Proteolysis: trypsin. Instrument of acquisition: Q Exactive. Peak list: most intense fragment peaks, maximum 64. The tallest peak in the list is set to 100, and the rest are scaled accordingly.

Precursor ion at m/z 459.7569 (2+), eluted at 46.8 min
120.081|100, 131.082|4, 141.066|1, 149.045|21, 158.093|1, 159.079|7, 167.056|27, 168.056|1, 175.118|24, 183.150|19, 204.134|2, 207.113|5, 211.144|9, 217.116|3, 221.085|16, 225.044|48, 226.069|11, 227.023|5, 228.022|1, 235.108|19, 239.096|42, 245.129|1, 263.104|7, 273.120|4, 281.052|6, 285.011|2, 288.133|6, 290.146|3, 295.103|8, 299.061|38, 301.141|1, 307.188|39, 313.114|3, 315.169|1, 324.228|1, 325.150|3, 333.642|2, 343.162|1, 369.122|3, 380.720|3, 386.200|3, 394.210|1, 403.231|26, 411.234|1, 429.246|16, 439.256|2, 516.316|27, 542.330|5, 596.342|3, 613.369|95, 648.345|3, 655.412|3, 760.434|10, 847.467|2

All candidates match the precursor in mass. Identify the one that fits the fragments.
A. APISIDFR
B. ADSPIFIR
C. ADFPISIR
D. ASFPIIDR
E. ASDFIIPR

D

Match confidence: high, 99%
Peak labels:
120.081 → F immonium
131.082 → a2
141.066 → b2-H2O
158.093 → y1-NH3
159.079 → b2
175.118 → y1
183.150 → internal PI-CO
207.113 → internal SF-CO
211.144 → internal PI
235.108 → internal SF
245.129 → internal FP
273.120 → y2-NH3
288.133 → b3-H2O
290.146 → y2
307.188 → y5^2+
324.228 → internal PII
380.720 → y6^2+
386.200 → y3-NH3
403.231 → y3
439.256 → internal PIID
516.316 → y4
596.342 → y5-NH3
613.369 → y5
760.434 → y6
847.467 → y7